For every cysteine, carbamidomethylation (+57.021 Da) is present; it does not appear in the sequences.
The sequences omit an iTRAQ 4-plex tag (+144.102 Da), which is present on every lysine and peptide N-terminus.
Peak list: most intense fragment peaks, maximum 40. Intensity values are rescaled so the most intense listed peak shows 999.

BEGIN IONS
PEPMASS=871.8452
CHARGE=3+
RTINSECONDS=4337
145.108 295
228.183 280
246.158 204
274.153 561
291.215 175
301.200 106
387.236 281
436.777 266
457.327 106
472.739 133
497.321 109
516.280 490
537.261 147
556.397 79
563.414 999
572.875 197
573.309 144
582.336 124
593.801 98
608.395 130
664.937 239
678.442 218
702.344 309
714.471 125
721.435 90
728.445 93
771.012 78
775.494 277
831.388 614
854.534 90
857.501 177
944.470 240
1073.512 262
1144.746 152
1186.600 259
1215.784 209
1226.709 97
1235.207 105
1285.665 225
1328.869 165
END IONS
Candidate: EIEGEEIEIVLAKPPDKK - 0.99
Mods: only the fixed ones
Molecular formula: C107[13C]12H201N25[15N]4O35
Theoretical neutral mass: 2612.5124 Da
Mass error: +0.5 ppm
Intensity explained: 82%
Cleavages seen: 16 of 17
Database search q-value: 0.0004
Source protein: Heterogeneous nuclear ribonucleoprotein R (HNRNPR, O43390)
Neutral mass: 2612.514 Da
Stretches of unproven order: G4-E5
Ions assigned: 145.11 -> tag ion, 246.16 -> a1, 274.15 -> b1, 291.22 -> y1, 387.24 -> b2, 436.78 -> y5^2, 457.33 -> internal LAK, 516.28 -> b3, 556.40 -> internal VLAK, 563.41 -> y2, 572.88 -> y6^2, 582.34 -> internal KPPD, 608.40 -> y7^2, 664.94 -> y8^2, 678.44 -> y3, 702.34 -> b5, 714.47 -> y9^2, 771.01 -> y10^2, 775.49 -> y4, 831.39 -> b6, 854.53 -> y5-H2O, 944.47 -> b7, 1073.51 -> b8, 1144.75 -> y6, 1186.60 -> b9, 1215.78 -> y7, 1285.67 -> b10, 1328.87 -> y8

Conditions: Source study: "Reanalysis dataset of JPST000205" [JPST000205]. Organism of origin: Homo sapiens. Sample details: strain: HCT116; material: cells; health: colorectal cancer; itraq mix: metastatic clone (116, 117) vs non-metastatic parent clone (114, 115). The proteins were cleaved with trypsin. Measurements were performed with LTQ Orbitrap Velos as the instrument.